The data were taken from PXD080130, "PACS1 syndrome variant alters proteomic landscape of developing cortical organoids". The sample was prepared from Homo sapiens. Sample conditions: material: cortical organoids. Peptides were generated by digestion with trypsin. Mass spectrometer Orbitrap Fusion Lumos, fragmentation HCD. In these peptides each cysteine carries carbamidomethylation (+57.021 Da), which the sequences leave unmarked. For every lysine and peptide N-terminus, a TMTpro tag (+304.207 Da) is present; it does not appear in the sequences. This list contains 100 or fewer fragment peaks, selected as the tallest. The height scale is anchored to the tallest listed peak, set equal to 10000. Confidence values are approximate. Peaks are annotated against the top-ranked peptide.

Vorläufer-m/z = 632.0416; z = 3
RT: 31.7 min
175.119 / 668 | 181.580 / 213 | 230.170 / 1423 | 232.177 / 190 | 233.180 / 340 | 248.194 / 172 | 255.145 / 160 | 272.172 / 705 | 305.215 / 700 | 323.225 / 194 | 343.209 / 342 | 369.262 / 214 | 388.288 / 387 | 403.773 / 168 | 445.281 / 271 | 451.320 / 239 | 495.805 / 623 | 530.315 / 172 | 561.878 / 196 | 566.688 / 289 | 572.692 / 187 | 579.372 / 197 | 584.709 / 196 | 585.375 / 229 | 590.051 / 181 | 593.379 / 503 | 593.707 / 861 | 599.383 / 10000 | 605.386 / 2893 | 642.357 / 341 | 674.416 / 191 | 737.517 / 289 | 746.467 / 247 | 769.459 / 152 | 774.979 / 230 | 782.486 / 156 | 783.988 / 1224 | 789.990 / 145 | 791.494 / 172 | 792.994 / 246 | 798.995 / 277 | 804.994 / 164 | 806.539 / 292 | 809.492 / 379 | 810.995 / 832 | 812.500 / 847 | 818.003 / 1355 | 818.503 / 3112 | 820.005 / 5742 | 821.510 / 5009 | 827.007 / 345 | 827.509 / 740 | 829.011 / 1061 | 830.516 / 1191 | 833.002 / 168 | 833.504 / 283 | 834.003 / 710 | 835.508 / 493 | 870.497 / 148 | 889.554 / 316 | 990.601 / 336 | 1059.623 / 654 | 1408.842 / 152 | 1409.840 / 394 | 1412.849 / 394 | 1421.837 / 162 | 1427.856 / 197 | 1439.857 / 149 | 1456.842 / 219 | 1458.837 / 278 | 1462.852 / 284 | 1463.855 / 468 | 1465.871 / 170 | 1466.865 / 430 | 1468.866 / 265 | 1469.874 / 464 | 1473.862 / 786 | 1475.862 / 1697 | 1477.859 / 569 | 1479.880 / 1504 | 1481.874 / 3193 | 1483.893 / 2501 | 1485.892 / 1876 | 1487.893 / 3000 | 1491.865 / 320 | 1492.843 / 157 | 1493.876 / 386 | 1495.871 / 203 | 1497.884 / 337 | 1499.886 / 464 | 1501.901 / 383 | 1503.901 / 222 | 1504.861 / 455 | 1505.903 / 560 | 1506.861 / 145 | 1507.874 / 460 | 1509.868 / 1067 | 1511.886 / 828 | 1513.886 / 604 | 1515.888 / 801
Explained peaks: 175.119 = y1; 272.172 = y2; 343.209 = y3; 889.554 = y6; 445.281 = y6++; 990.601 = y7; 495.805 = y7++; 737.517 = b1; 369.262 = b1++; 255.145 = y2-NH3; 1059.623 = y8-H3PO4; 530.315 = y8-H3PO4++; 806.539 = b2-H3PO4; 403.773 = b2-H3PO4++; 599.383 = precursor-H3PO4+++; 305.215 = intact tag
Candidates, best first:
* KS[+79.9663]TGGKAPR	0.99
Modified residues: phosphorylation on S2
Precursor error: +0.6 ppm
Bonds covered: 6 of 8
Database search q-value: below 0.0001
Order not fixed by the main ion series: G4-K6